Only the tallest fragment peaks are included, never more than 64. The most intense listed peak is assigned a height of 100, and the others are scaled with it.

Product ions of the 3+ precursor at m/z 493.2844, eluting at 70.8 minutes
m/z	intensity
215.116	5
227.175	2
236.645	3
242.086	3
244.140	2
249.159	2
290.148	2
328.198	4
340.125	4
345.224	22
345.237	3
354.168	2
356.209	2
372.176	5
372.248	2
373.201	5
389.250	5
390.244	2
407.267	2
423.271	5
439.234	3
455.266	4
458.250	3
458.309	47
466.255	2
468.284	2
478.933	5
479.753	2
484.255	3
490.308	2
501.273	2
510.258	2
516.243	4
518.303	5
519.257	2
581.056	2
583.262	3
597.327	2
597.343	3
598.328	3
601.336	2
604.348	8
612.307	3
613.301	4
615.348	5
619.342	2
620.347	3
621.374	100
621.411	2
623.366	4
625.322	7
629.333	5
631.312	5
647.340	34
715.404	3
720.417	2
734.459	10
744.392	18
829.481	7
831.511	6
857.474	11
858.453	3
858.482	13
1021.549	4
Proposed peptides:
#1 FKLEEPIYLLGR (confidence 0.99)
PTMs: none
Elemental formula: C71H112N16O18
Monoisotopic mass: 1476.8341 Da
Intensity explained: 68%
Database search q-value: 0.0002
Precursor neutral mass: 1476.831 Da
Order not shown by the fragments: F1-L3, L10-R12
Labelled peaks: 621.374: y5, 458.309: y4, 647.340: b5, 345.224: y3, 744.392: b6, 857.474: b7, 734.459: y6, 604.348: y5-NH3, 829.481: a7, 831.511: y7, 372.176: int. LEE, 615.348: b10-NH3++, 215.116: y2-NH3, 518.303: b4, 389.250: b3, 629.333: b5-H2O, 328.198: y3-NH3, 354.168: int. LEE-H2O, 227.175: int. LL, 619.342: a5, 501.273: b4-NH3

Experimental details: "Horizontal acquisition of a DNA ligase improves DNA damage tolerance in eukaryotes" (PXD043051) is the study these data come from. Sample origin: Adineta vaga. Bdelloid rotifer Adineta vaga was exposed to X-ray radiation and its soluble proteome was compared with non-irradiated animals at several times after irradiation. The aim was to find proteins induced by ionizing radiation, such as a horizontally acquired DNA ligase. Sample conditions: material: whole animal soluble protein extract. Protein cleavage by trypsin. Instrument = timsTOF Pro.